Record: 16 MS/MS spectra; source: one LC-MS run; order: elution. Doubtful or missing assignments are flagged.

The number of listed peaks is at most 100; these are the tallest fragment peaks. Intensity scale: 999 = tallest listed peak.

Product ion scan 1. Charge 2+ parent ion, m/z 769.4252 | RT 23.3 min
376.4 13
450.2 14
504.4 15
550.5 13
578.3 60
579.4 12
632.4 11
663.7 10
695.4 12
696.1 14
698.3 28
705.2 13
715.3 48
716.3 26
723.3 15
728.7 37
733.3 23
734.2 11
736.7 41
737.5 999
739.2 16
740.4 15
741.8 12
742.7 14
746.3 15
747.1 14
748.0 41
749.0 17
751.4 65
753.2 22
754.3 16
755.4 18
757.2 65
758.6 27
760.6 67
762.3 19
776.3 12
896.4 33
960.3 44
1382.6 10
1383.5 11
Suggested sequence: [TMT6plex]-GYQPTPAM[Oxidation]AK[TMT6plex], 90%
Fragment annotation: prec-H2O++ = 760.6, b(3) = 578.3, y(7) = 960.3, b(3) M+1 = 579.4

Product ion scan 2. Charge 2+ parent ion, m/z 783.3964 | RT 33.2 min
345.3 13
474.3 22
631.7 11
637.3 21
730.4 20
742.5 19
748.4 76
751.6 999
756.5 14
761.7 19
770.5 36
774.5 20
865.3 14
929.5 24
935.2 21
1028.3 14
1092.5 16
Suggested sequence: [TMT6plex]-DEYPSNPM[Oxidation]VLR, 90%
Fragment annotation: y(8) = 929.5, b(2) = 474.3, b(3) = 637.3, b(6) = 935.2, prec-H2O++ = 774.5

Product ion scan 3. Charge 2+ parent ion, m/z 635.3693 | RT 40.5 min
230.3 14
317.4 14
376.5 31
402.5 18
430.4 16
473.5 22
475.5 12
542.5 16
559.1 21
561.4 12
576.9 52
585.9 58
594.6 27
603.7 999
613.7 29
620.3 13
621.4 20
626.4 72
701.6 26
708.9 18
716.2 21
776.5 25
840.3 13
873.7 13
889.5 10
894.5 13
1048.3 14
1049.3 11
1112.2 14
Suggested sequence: [TMT6plex]-SIMSM[Oxidation]VK[TMT6plex], 75% / [TMT6plex]-SIM[Oxidation]SMVK[TMT6plex], 10%
Too few site-determining ions to place the modification firmly.
Fragment annotation for the leading candidate: prec-H2O++ = 626.4, y(1) = 376.5, b(6) = 894.5

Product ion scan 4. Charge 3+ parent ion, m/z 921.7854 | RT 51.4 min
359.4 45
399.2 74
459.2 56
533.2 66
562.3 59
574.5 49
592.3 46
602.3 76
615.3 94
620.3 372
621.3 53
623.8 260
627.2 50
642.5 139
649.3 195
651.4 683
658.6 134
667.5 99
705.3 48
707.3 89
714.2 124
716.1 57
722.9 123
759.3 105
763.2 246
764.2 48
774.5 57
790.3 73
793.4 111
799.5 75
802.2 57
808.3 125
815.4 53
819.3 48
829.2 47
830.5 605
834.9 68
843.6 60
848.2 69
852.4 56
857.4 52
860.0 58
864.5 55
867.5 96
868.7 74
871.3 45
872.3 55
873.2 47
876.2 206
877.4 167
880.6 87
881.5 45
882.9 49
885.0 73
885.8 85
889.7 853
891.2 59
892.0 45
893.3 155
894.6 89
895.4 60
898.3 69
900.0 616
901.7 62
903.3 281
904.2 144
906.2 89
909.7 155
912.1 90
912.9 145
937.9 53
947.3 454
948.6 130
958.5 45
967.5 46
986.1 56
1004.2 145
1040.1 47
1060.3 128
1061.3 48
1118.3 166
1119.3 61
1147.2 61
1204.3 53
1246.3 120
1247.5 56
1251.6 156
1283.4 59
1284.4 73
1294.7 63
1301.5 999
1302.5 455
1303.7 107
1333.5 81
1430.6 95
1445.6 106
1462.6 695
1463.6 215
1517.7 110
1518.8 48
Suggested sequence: [TMT6plex]-ESSSPLSSNQSEPGSIALNSYHSR, 99%
Fragment annotation: y(12) = 1301.5, b(12) = 1462.6, y(12)++ = 651.4, b(16)-H2O++ = 900.0, b(6) = 830.5, y(12) M+1 = 1302.5, y(8) = 947.3, b(4) = 620.3, b(10)++ = 623.8, y(6) = 763.2, b(12) M+1 = 1463.6, y(7) = 876.2, y(5) = 649.3, b(9) = 1118.3, b(22)++ = 1251.6, y(9) = 1060.3, b(12)-H2O++ = 722.9, b(10) = 1246.3, y(14) = 1517.7, y(14)++ = 759.3, y(13) = 1430.6, y(16)++ = 880.6, b(11) = 1333.5, y(3) = 399.2, b(3) = 533.2, b(9) M+1 = 1119.3, y(4) = 562.3, b(15)++ = 852.4, b(10) M+1 = 1247.5, b(4) M+1 = 621.3, y(9) M+1 = 1061.3, y(6) M+1 = 764.2, y(14) M+1 = 1518.8, y(18)++ = 967.5

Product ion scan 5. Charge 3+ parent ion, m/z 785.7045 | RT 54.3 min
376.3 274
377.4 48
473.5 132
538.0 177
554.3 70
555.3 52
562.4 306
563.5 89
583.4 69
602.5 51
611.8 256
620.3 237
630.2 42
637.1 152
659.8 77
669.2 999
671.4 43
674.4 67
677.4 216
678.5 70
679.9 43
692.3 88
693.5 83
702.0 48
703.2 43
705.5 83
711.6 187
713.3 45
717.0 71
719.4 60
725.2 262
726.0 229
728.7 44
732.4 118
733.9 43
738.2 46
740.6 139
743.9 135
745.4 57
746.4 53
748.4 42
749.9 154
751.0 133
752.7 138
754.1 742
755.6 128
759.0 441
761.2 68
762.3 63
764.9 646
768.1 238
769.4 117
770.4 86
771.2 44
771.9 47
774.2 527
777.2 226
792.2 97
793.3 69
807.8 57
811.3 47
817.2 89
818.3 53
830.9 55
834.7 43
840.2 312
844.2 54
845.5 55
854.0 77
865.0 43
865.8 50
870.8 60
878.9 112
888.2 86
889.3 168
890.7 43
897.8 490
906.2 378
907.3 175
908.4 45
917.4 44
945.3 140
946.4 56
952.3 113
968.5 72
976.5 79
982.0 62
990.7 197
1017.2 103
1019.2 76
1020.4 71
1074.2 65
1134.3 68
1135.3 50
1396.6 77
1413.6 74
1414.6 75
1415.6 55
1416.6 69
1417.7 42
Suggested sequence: [TMT6plex]-SHESFQEM[Oxidation]DLNDDWK[TMT6plex], 99%
Fragment annotation: b(9)++ = 669.2, b(13)++ = 897.8, b(12)++ = 840.2, y(2) = 562.4, y(1) = 376.3, b(10)++ = 725.2, b(8)++ = 611.8, y(3) = 677.4, b(14)++ = 990.7, b(7)++ = 538.0, b(6)++ = 473.5, y(2) M+1 = 563.5, y(3) M+1 = 678.5, b(3) = 583.4, y(1) M+1 = 377.4

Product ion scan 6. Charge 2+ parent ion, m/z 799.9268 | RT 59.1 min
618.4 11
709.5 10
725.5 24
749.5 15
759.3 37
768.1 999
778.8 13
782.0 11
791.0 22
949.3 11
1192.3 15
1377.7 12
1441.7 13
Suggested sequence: [TMT6plex]-LC[Carbamidomethyl]M[Oxidation]SLMQNK[TMT6plex], 90%
Fragment annotation: prec-H2O++ = 791.0, y(3) = 618.4

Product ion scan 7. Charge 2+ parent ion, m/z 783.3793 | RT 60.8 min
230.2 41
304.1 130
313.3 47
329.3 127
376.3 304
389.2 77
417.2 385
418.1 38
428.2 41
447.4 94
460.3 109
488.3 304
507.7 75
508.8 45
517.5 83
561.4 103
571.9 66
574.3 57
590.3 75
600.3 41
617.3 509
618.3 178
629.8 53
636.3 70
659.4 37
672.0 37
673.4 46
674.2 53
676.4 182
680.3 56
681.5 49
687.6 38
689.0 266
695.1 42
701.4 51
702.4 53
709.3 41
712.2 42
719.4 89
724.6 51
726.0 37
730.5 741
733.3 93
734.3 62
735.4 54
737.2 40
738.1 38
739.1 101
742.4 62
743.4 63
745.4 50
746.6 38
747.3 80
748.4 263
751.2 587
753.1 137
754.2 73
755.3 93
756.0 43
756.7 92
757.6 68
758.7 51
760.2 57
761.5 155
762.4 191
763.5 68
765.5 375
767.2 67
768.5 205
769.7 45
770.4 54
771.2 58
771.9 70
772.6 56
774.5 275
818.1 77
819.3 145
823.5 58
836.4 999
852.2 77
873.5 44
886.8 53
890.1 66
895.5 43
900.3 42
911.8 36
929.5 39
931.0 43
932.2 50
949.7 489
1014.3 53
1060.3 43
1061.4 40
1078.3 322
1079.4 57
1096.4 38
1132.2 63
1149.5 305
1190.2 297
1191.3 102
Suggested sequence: [Acetyl]-M[Oxidation]NLAEIC[Carbamidomethyl]DNAK[TMT6plex], 99%
Fragment annotation: y(5) = 836.4, b(6) = 730.5, b(5) = 617.3, y(6) = 949.7, b(3) = 417.2, y(8) = 1149.5, b(4) = 488.3, y(1) = 376.3, prec-H2O++ = 774.5, y(10)++ = 689.0, y(4) = 676.4, b(5) M+1 = 618.3, b(2) = 304.1, a(4) = 460.3, y(3) = 561.4, y(2) = 447.4, a(3) = 389.2, a(6) = 702.4, b(5)-NH3 = 600.3, b(3) M+1 = 418.1, y(4)-NH3 = 659.4

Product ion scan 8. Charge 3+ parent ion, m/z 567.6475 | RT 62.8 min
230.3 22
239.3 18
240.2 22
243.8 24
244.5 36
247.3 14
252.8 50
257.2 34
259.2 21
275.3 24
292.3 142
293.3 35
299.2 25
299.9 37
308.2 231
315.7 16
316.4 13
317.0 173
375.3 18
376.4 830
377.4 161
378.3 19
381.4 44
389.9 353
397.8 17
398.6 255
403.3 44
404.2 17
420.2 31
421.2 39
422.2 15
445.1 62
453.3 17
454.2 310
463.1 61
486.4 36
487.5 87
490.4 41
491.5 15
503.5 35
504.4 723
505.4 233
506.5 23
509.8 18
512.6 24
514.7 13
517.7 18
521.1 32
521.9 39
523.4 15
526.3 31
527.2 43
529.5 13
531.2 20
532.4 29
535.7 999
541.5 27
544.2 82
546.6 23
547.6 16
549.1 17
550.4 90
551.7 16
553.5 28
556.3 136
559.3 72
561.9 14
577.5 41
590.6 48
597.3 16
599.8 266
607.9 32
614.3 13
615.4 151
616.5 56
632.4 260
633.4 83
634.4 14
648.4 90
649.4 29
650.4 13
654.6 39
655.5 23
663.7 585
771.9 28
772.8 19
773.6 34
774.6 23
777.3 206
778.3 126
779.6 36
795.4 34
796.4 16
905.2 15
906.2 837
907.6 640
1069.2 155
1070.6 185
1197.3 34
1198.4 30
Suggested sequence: [TMT6plex]-FLSAEEYQQK[TMT6plex], 99%
Fragment annotation: b(7)++ = 535.7, b(6) = 906.2, y(1) = 376.4, y(2) = 504.4, b(9)++ = 663.7, b(6)++ = 454.2, b(8)++ = 599.8, y(3) = 632.4, y(4)++ = 398.6, y(2) M+1 = 505.4, b(5) = 777.3, y(3)++ = 317.0, y(3)-NH3 = 615.4, b(5) M+1 = 778.3, b(4) = 648.4, y(3) M+1 = 633.4, y(3)-NH3 M+1 = 616.5, b(3) = 577.5, b(2) = 490.4, y(2)-H2O = 486.4, y(4) = 795.4, b(4) M+1 = 649.4, y(4) M+1 = 796.4, b(2) M+1 = 491.5

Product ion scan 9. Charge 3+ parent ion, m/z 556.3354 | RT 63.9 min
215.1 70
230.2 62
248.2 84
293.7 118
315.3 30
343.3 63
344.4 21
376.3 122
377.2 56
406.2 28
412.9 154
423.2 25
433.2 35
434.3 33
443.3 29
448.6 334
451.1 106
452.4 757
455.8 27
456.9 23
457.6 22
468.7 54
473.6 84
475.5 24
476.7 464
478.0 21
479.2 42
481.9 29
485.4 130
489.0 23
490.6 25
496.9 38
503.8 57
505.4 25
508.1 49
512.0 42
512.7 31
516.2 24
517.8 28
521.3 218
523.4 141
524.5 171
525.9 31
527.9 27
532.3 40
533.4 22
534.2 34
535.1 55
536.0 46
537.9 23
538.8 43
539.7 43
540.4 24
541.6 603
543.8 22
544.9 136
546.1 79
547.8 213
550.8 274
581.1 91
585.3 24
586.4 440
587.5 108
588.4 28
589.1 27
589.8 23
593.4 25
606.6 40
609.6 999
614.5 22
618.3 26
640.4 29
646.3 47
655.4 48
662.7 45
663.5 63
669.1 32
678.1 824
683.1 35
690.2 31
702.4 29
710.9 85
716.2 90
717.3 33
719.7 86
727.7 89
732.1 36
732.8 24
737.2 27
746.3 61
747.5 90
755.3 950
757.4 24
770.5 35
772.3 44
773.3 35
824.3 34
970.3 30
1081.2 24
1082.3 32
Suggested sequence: [TMT6plex]-LPAAGGGAAGEPLK[TMT6plex], 98%
Fragment annotation: b(11)++ = 541.6, b(10)++ = 476.7, y(3) = 586.4, b(9)++ = 448.6, b(8)++ = 412.9, y(1) = 376.3, y(3)++ = 293.7, y(3) M+1 = 587.5, b(12)-H2O++ = 581.1, b(1) = 343.3, a(1) = 315.3

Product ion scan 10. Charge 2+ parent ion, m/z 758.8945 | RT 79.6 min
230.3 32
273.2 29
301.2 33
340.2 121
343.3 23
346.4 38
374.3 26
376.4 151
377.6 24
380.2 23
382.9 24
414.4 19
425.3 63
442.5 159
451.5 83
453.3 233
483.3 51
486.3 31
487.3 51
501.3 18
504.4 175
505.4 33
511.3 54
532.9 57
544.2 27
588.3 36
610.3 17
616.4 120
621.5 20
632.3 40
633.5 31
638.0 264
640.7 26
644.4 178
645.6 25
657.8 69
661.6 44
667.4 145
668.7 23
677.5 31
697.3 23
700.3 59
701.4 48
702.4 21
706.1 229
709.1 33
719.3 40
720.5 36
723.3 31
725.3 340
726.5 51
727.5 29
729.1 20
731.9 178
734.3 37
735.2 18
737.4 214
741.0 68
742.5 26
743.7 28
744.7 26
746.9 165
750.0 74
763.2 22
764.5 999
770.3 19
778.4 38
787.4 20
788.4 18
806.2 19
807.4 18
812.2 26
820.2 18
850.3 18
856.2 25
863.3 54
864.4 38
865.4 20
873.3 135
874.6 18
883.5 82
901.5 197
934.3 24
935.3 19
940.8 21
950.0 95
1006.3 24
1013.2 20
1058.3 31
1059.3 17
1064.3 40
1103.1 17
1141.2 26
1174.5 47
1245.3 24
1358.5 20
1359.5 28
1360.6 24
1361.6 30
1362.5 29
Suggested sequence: [TMT6plex]-LASC[Carbamidomethyl]PDSWVPR, 90%
Fragment annotation: y(5) = 644.4, b(6) = 873.3, b(3)-H2O = 483.3, y(10) = 1174.5, y(5) M+1 = 645.6, b(1) = 343.3

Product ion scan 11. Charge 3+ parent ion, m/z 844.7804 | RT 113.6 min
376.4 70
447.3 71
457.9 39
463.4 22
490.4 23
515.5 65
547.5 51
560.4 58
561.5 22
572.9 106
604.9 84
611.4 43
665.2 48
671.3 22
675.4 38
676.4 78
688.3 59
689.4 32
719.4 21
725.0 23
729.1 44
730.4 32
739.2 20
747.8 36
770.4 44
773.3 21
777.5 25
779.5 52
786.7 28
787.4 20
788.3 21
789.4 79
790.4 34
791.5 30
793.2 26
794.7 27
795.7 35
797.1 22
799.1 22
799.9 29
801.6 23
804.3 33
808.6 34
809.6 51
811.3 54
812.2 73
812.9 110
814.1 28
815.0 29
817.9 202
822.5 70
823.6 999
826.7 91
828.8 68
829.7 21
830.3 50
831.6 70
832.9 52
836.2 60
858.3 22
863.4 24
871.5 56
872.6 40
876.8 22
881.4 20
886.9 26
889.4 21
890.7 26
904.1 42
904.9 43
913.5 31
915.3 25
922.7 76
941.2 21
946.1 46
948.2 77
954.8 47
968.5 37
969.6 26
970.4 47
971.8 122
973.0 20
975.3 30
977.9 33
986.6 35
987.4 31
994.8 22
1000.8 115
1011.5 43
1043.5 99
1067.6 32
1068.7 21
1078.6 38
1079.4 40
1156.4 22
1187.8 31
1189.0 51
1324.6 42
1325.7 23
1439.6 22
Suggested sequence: [TMT6plex]-M[Oxidation]EK[TMT6plex]DDDFTTWTQLAK[TMT6plex], 99%
Fragment annotation: b(13)++ = 1043.5, y(12)-H2O++ = 826.7, b(6)++ = 604.9, y(2) = 447.3, y(1) = 376.4, y(3) = 560.4, y(3) M+1 = 561.5

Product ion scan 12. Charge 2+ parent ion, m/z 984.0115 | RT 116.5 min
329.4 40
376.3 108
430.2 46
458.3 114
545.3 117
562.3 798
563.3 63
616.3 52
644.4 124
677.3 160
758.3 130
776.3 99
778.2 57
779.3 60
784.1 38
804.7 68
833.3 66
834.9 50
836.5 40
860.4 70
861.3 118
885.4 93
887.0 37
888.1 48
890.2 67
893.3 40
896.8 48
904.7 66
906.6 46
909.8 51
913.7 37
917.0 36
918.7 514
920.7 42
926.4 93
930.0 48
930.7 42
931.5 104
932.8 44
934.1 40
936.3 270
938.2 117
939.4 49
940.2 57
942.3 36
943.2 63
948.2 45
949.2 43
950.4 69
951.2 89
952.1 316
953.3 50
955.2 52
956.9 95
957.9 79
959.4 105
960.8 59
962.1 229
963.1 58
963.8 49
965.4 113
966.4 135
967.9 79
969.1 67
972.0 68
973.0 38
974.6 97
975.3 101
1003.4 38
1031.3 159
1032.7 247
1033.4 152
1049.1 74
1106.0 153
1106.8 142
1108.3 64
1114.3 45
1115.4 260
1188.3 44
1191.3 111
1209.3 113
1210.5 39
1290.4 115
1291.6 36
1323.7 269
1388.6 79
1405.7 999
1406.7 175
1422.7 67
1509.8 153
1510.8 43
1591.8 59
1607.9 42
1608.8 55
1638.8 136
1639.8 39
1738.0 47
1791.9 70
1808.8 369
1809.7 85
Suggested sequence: [TMT6plex]-VESVNC[Carbamidomethyl]IC[Carbamidomethyl]VDWK[TMT6plex], 99%
Fragment annotation: b(10) = 1405.7, y(2) = 562.3, b(6) = 918.7, y(5) = 936.3, y(8) = 1323.7, b(10) M+1 = 1406.7, y(3) = 677.3, y(10) = 1509.8, y(11) = 1638.8, b(5) = 758.3, b(4) = 644.4, b(3) = 545.3, b(9) = 1290.4, b(2) = 458.3, b(8) = 1191.3, y(1) = 376.3, prec-H2O++ = 975.3, y(4) = 776.3, b(10)-NH3 = 1388.6, y(9) = 1422.7, y(2) M+1 = 563.3, b(11) = 1591.8, a(4) = 616.3, a(2) = 430.2, y(10) M+1 = 1510.8, b(1) = 329.4, y(11) M+1 = 1639.8, b(9) M+1 = 1291.6

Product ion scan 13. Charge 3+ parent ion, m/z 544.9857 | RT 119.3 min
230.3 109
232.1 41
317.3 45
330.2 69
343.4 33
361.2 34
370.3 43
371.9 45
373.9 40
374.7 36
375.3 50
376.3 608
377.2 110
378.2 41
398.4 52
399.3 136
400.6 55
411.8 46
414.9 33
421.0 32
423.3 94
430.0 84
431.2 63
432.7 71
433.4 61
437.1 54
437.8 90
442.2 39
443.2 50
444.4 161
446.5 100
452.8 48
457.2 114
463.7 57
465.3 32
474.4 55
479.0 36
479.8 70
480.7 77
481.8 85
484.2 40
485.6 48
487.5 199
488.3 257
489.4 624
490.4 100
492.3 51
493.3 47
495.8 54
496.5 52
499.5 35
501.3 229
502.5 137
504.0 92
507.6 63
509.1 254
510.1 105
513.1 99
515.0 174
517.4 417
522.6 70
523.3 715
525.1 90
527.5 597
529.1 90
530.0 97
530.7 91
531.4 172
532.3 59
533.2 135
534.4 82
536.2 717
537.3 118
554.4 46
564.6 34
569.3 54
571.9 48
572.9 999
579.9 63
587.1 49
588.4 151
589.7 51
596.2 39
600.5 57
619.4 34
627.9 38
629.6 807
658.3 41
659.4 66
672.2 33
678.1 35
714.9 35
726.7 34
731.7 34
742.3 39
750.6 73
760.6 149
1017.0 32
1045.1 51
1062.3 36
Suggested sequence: [TMT6plex]-LDNIC[Carbamidomethyl]EAVLK[TMT6plex], 90%
Fragment annotation: b(8)++ = 572.9, b(9)++ = 629.6, b(7)++ = 523.3, y(2) = 489.4, y(1) = 376.3, y(7)++ = 531.4, y(3) or y(8)++ = 588.4, y(1) M+1 = 377.2, y(2) M+1 = 490.4, b(5)++ = 423.3, y(4) = 659.4

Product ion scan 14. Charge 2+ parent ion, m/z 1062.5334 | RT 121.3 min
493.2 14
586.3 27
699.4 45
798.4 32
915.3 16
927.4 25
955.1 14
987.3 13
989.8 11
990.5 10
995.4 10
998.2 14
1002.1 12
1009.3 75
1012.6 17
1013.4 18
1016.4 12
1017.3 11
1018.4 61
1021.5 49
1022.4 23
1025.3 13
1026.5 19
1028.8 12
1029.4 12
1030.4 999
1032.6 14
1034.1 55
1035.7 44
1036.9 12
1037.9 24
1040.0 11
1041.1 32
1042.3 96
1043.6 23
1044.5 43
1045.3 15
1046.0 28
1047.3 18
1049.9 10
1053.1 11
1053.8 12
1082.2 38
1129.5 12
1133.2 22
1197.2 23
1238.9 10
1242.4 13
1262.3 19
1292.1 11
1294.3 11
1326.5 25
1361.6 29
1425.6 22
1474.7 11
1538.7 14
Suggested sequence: [TMT6plex]-ENLLVEDSLM[Oxidation]IEC[Carbamidomethyl]SAR, 90%
Fragment annotation: b(7) = 1042.3, b(4) = 699.4, b(5) = 798.4, a(10) = 1361.6, b(3) = 586.3, y(11) = 1326.5, b(6) = 927.4, y(12) = 1425.6, b(8) = 1129.5

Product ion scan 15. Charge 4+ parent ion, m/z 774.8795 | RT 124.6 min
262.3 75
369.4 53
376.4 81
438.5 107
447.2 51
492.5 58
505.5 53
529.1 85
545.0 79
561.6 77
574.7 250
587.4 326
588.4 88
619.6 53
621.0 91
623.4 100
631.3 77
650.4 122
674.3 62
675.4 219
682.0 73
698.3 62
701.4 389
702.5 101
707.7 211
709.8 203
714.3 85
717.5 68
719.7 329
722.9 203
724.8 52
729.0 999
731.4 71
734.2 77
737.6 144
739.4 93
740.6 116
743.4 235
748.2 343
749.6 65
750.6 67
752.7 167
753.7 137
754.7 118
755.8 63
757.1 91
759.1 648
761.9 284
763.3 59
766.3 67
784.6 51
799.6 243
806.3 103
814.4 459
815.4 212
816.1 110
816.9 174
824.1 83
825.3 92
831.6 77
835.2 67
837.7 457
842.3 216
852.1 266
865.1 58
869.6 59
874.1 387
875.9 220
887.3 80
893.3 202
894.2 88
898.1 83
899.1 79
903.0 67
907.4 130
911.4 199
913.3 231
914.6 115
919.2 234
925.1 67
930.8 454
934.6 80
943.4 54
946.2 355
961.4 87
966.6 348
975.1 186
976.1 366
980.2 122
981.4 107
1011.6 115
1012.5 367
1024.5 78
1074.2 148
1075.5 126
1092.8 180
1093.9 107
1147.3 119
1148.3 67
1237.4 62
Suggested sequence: [TMT6plex]-FDSASSSYYLDM[Oxidation]HSLPHVINPVESR, 99%
Fragment annotation: b(17)+++ = 729.0, y(7) = 814.4, b(20)+++ = 837.7, y(16)++ = 930.8, y(6) = 701.4, y(15)++ = 874.1, y(17)++ = 1012.5, b(23)+++ = 946.2, b(15)-H2O++ = 966.6, y(5) = 587.4, b(18)+++ = 761.9, b(19)+++ = 799.6, b(14)++ = 919.2, y(8) = 913.3, b(13)++ = 875.9, y(7) M+1 = 815.4, b(7) = 911.4, b(17)++ = 1092.8, b(4) = 650.4, y(6) M+1 = 702.5, y(5) M+1 = 588.4, y(2) = 262.3, y(12)++ = 674.3, b(9) = 1237.4

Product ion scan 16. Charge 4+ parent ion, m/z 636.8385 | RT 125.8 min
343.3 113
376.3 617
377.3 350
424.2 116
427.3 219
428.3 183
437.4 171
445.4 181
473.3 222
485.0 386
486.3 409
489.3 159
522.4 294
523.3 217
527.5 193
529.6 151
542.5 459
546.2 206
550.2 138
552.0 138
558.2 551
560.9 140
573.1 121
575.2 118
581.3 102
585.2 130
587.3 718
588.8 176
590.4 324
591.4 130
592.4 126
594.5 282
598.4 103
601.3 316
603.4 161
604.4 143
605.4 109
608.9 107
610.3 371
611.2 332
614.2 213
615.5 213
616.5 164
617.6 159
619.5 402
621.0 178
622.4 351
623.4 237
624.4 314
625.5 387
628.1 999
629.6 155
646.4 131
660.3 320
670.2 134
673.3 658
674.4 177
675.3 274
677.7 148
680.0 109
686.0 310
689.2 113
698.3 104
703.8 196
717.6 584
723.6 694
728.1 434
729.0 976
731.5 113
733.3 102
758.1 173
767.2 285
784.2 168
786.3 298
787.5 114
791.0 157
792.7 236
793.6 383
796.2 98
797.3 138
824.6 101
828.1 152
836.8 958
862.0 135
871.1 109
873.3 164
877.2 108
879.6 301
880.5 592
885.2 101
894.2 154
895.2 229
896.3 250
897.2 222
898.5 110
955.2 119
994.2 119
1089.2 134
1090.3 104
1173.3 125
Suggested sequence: [TMT6plex]-QSLDLSSEWWDDK[TMT6plex]LHAR, 99%
Fragment annotation: y(11)++ = 836.8, y(12)+++ = 587.3, b(4) = 673.3, b(3) or y(11)+++ = 558.2, y(7)++ = 542.5, y(9)++ = 728.1, y(9)+++ = 486.3, y(6)++ = 485.0, b(2)-H2O or y(5)++ = 427.3, b(4) M+1 = 674.4, b(6) = 873.3, y(14)++ = 994.2, b(10)++ = 731.5

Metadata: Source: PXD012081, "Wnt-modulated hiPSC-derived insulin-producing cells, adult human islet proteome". The material is from Homo sapiens. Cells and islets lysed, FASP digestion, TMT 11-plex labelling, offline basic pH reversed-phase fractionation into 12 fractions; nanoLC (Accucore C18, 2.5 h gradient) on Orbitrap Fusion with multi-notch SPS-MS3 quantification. Recorded for this sample: run type: fraction series; material: hiPSC-derived pancreatic endocrine cells and adult pancreatic islets (mixed in TMT pool); extract: basic pH reversed-phase peptide fraction. Proteins were digested with trypsin. Fragmentation: CID; instrument: Orbitrap Fusion. The fragment scans are low resolution (about ±0.5 m/z).